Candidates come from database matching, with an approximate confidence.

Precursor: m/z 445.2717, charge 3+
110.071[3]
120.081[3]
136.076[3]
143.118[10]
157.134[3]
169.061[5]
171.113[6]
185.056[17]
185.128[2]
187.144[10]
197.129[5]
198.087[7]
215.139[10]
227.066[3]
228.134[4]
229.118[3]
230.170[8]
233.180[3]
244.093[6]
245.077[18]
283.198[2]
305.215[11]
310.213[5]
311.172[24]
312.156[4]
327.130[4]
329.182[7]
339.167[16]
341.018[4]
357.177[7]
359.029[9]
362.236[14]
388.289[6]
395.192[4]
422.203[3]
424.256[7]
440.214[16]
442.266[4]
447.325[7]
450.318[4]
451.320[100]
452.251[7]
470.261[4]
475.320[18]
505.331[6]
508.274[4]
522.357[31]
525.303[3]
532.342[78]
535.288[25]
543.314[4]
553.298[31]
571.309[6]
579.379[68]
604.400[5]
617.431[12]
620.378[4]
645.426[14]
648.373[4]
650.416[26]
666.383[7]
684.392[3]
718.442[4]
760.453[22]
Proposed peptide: EGGLLTLAGAK(+304.21), 0.99
Modified residues: a TMTpro tag on K11
Calculated monoisotopic mass: 1332.7938 Da
Matched intensity: 52%
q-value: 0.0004
Species: Rattus norvegicus
Measured neutral mass: 1332.793 Da
Peak labels:
  451.320 y1
  522.357 y2
  579.379 y3
  650.416 y4
  244.093 b3
  357.177 b4
  470.261 b5
  571.309 b6
  684.392 b7
  505.331 y2-NH3
  169.061 b2-H2O
  339.167 b4-H2O
  452.251 b5-H2O
  553.298 b6-H2O
  666.383 b7-H2O
  329.182 a4
  442.266 a5
  543.314 a6
  143.118 int(GL-CO)
  157.134 int(LA-CO)
  171.113 int(GL)
  185.128 int(LA)
  187.144 int(LT-CO)
  197.129 int(LT-H2O)
  215.139 int(LT)
  228.134 int(GGL)
  305.215 whole tag

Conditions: Sample organism: Rattus norvegicus. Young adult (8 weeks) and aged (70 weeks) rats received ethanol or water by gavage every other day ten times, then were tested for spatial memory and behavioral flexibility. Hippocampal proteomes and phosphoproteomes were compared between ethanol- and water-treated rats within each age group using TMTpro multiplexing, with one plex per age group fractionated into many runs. The sample: material: hippocampus; time: young adult (8 weeks old at start); tmt mix: ethanol gavage and water gavage rats; fraction: 3. Protease: trypsin. What were the spectra measured on? Q Exactive HF.